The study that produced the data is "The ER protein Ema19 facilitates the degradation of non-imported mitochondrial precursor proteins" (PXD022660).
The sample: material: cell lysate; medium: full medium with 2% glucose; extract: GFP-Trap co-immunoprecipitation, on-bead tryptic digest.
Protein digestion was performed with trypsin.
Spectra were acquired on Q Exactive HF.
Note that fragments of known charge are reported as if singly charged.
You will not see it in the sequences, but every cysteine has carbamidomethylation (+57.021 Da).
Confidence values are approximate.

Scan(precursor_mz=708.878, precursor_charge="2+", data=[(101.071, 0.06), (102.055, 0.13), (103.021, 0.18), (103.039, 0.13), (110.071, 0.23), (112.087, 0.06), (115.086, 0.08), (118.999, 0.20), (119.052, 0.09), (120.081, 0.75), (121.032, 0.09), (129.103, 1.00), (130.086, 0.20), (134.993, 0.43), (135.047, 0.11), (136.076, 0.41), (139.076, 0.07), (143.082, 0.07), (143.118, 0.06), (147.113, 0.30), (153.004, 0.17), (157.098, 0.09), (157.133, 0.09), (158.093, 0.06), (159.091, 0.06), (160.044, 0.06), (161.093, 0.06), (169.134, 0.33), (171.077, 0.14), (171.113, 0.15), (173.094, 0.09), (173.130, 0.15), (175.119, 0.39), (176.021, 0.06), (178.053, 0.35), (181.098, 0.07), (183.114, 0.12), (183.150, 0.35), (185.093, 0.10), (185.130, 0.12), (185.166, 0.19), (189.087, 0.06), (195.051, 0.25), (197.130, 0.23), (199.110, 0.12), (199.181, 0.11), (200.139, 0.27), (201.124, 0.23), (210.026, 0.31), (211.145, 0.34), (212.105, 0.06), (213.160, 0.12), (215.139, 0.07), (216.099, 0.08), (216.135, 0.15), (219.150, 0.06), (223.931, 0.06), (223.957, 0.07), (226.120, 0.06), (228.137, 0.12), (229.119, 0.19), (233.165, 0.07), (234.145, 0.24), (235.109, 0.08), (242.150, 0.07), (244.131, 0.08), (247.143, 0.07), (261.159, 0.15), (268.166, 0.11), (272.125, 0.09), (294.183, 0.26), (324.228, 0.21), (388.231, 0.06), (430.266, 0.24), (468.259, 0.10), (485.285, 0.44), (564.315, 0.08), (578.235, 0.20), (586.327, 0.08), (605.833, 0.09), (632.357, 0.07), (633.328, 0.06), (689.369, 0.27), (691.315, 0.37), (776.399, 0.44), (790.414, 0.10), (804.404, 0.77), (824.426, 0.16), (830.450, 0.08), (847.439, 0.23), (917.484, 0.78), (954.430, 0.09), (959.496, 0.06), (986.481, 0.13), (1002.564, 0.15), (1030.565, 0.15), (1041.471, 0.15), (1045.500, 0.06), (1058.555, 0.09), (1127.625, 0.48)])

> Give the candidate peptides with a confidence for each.
TSTPLILICNER
Est. probability: 0.99

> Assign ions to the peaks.
y1 +R	175.119
y4 +CNE	578.235
y5 +I	691.315
y6 +L	804.404
y7 +I	917.484
y8 +L	1030.565
y9 +P	1127.625
y9(2+)	564.315
b2 +TS	189.087
y1-NH3	158.093
y10-H2O(2+)	605.833
b2-H2O	171.077
b3-H2O	272.125
a2	161.093
int(PLI)	324.228
imm. E	102.055
imm. R-NH3	112.087

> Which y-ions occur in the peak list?
y1, y4, y5, y6, y7, y8 and y9.

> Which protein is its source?
Replication factor C subunit 1 (RFC1, P38630, Saccharomyces cerevisiae), residues 447 to 458.